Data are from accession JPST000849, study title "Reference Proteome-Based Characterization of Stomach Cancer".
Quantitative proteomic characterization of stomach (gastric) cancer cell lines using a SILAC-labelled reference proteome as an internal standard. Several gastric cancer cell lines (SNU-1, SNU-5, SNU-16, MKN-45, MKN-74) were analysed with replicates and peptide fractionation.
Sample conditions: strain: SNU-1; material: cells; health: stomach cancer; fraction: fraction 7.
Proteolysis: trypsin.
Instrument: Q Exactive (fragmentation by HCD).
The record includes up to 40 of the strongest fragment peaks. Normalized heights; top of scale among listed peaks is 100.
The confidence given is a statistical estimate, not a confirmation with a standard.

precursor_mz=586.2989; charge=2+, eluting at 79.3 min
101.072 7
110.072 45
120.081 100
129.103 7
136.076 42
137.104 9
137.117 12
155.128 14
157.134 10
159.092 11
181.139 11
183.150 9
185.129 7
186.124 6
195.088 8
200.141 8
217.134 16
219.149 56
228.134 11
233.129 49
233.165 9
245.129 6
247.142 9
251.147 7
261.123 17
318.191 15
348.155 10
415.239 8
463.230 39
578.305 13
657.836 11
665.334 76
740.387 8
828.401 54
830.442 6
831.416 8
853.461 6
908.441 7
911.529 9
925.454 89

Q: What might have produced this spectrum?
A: FVPYSYFSR(+6), 0.99

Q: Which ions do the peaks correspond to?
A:
F immonium	120.081
Y immonium	136.076
y1	181.139
a2	219.149
internal-PY-28	233.129
b2	247.142
y2-17	251.147
internal-PY	261.123
internal-PYS	348.155
y3	415.239
y7^2	463.230
y4	578.305
y5	665.334
y6	828.401
y7	925.454

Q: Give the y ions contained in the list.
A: y1, y3, y4, y5, y6 and y7.